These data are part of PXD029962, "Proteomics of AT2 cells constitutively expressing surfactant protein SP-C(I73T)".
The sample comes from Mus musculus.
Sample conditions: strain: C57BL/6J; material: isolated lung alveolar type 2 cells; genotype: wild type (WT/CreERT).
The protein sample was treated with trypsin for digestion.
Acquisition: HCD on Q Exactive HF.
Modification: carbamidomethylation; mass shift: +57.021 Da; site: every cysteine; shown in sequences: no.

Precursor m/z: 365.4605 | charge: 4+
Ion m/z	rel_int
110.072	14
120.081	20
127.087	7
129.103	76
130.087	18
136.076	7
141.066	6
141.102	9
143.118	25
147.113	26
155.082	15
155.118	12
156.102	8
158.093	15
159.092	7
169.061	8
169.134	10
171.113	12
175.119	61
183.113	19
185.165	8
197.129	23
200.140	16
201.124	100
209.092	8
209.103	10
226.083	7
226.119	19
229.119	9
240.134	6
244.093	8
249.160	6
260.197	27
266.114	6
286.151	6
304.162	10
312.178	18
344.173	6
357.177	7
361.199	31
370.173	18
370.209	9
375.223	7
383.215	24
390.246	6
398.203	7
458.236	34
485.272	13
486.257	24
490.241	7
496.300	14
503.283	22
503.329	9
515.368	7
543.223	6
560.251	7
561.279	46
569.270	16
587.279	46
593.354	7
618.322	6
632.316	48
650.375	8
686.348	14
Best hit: ELNKPVQGPLAHR [98%]
Mods: none
Monoisotopic mass: 1457.8103 Da
Share of listed intensity explained: 16%
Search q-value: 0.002
Order taken from the database: E1-N3, P5-Q7
Labelled peaks: 110.072 immonium H; 158.093 y1-NH3; 175.119 y1; 312.178 y2; 357.177 b3; 383.215 y3; 485.272 b4; 496.300 y4; 593.354 y5; 650.375 y6